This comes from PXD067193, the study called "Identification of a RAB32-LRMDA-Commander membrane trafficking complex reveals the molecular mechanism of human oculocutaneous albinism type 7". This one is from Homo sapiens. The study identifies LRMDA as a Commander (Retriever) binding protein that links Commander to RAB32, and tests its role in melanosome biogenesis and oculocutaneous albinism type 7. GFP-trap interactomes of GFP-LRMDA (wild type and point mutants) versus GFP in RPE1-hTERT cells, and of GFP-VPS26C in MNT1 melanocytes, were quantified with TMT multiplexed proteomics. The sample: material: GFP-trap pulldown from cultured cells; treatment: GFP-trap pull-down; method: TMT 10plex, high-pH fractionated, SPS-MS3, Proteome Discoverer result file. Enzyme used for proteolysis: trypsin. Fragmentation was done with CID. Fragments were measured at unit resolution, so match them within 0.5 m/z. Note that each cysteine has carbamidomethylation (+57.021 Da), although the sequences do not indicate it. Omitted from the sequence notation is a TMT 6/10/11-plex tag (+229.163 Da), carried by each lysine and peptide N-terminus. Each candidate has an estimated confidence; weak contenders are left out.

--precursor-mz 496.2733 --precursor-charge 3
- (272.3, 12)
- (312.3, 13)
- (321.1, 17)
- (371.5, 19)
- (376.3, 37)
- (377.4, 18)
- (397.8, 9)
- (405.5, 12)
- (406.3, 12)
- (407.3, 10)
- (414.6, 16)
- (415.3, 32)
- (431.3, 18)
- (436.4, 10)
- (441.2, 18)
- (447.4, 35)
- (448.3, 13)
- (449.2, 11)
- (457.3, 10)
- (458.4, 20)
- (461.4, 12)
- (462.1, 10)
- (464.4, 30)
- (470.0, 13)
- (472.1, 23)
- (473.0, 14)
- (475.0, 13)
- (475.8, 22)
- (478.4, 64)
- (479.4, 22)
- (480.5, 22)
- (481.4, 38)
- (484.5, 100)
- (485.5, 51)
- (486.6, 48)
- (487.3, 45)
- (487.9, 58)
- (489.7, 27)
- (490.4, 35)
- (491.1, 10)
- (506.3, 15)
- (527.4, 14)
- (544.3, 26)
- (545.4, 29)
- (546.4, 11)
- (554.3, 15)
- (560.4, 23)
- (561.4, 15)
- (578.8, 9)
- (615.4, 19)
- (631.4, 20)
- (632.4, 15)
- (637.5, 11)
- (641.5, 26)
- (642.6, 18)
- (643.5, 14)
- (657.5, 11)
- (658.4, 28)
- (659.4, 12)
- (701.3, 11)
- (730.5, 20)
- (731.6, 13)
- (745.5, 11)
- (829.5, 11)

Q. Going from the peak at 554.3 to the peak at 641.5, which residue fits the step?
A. Between the peaks lies a gap of 87.2, matching serine (S), for which the residue mass is 87.0.

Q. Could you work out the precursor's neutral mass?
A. The calculation (m/z − 1.00728) × 3 returns 1485.798 Da.

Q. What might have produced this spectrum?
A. DVTLSTSLEHR
Confidence: almost certain, 99%

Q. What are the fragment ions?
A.
490.4,parent-H2O^3+
415.3,y(7)^2+
545.4,b(3)
658.4,b(4)
641.5,y(5)
472.1,y(8)^2+
441.2,y(3)
554.3,y(4)
527.4,b(3)-H2O
312.3,y(2)
659.4,b(4) isotope
745.5,b(5)
546.4,b(3) isotope
829.5,y(7)

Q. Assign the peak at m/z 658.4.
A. m/z 658.4 is b(4): the first 4 residues (DVTL), charge 1+.

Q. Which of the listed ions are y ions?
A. y2, y3, y4, y5, y7 and y8.

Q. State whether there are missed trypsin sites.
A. Zero.